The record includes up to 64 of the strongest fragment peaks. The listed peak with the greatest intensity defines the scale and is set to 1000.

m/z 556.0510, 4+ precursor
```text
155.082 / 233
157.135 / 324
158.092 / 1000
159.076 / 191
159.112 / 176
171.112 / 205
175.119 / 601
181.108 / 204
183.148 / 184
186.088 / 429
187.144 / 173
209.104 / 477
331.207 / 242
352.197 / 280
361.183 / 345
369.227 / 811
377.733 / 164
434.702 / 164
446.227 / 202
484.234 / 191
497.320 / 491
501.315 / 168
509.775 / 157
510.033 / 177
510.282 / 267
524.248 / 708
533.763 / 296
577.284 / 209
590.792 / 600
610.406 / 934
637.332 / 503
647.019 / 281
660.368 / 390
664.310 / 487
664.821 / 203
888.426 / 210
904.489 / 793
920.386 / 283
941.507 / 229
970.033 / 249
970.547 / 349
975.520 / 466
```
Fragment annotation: internal-PG at 155.082; a2 at 158.092; y1 at 175.119; b2 at 186.088; y3-NH3 at 352.197; y3 at 369.227; y4 at 497.320; y5 at 610.406; y19^3 at 647.019; y17-NH3^2 at 904.489; y18^2 at 941.507; y19^2 at 970.033; b20^2 at 975.520
Potential peptides:
* NAPGGAAGGREDVVNFVLKPPR	90%
Mods: none
Formula: C97H157N31O29
Theoretical neutral mass: 2220.1763 Da
Matched intensity: 45%
From protein: Peptidyl-tRNA hydrolase (pth, Q1LRQ3)
Position in protein: 140-161
Observed mass: 2220.175 Da
Order taken from the database: N1-A2, G5-V17

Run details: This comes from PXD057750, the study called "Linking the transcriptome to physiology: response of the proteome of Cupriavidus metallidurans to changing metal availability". The sample was sourced from Cupriavidus metallidurans CH34. Experimental condition: medium: Tris-buffered mineral salt medium with sodium gluconate. Protease for the digest: trypsin. Which instrument and fragmentation? Orbitrap Exploris 480 and HCD.